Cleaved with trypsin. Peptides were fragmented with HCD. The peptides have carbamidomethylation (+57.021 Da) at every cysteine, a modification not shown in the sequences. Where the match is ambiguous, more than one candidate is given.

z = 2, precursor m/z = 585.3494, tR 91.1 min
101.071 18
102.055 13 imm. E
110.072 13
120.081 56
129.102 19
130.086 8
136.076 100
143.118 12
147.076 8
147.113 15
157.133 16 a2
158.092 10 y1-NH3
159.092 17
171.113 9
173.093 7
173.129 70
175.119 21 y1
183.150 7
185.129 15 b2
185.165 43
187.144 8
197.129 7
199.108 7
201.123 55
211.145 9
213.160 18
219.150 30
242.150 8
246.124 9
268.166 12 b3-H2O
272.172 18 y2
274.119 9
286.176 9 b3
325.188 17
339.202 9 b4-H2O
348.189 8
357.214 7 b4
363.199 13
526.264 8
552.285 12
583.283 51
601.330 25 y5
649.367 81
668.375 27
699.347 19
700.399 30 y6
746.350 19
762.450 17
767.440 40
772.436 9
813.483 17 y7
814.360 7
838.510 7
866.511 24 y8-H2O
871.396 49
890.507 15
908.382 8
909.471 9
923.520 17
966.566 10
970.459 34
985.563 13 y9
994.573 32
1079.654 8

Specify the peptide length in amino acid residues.
Its length is 11 residues.

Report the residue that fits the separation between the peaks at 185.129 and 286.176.
Observed difference: 101.047. Matching residue: threonine (T). Residue mass: 101.048.

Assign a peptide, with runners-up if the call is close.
{"ALTALVSIEPR": 0.99}